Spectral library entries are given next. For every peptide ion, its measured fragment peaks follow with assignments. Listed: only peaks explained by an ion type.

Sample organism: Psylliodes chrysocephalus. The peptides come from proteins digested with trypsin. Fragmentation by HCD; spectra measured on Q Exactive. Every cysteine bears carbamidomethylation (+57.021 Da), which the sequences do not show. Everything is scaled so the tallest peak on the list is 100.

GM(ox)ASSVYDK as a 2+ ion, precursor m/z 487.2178
129.102	26	y1-H2O
141.066	58	b2-CH4SO
147.112	57	y1
205.064	100	b2
262.139	19	y2
425.202	27	y3
455.215	83	prec-CH4SO²⁺
698.328	34	y6
769.365	75	y7
Posterior probability: 0.99

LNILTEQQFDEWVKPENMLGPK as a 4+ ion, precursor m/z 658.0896
187.144	6	int(LT-CO)
199.180	8	int(IL-CO)
200.140	15	a2
203.102	6	int(TE-CO)
211.108	11	b2-NH3
215.138	10	int(LT)
227.175	7	int(IL)
228.134	83	b2
228.173	7	int(VK)
231.096	9	int(TE)
240.098	18	int(EQ-H2O)
244.165	9	y2
245.076	7	int(DE)
257.125	7	int(QQ)
258.108	7	int(EQ)
263.105	8	int(FD)
301.187	17	y3
330.181	13	y6²⁺
341.218	56	b3
359.155	10	int(TEQ)
392.143	11	int(FDE)
414.268	6	y4
431.156	15	int(DEW)
442.267	7	int(NILT)
443.224	9	y8²⁺
454.302	14	b4
507.277	24	y9²⁺
537.344	9	b5-H2O
555.354	8	b5
556.810	9	y10²⁺
578.222	7	int(FDEW)
649.851	24	y11²⁺
705.369	14	y12-H2O²⁺
714.368	26	y12²⁺
771.886	50	y13²⁺
795.417	6	b7-NH3
812.455	10	b7
845.421	60	y14²⁺
885.451	100	y8
900.441	7	y15-H2O²⁺
900.939	26	y15-NH3²⁺
909.448	19	y15²⁺
964.969	15	y16-NH3²⁺
1013.546	35	y9
1037.994	7	y17²⁺
1088.521	8	y18²⁺
1112.617	15	y10
Posterior probability: 0.99

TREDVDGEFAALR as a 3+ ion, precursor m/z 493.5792
102.055	15	immonium E
120.081	100	immonium F
157.134	5	int(AL-CO)
158.092	4	y1-NH3
159.076	5	int(GE-CO)
173.055	6	int(DG)
175.119	30	y1
185.128	5	int(AL)
187.072	12	int(GE)
191.118	11	int(FA-CO)
219.113	8	int(FA)
241.129	4	b2-NH3
258.154	5	b2
271.176	5	y2-NH3
284.087	5	int(DGE-H2O)
288.202	14	y2
289.176	12	y5²⁺
302.097	5	int(DGE)
359.240	53	y3
430.277	90	y4
502.225	41	b4
577.345	73	y5
601.292	19	b5
706.394	4	y6
716.320	29	b6
763.408	10	y7
773.341	31	b7
874.389	9	a8
884.379	11	b8-H2O
902.384	43	b8
1049.447	4	b9
Posterior probability: 0.99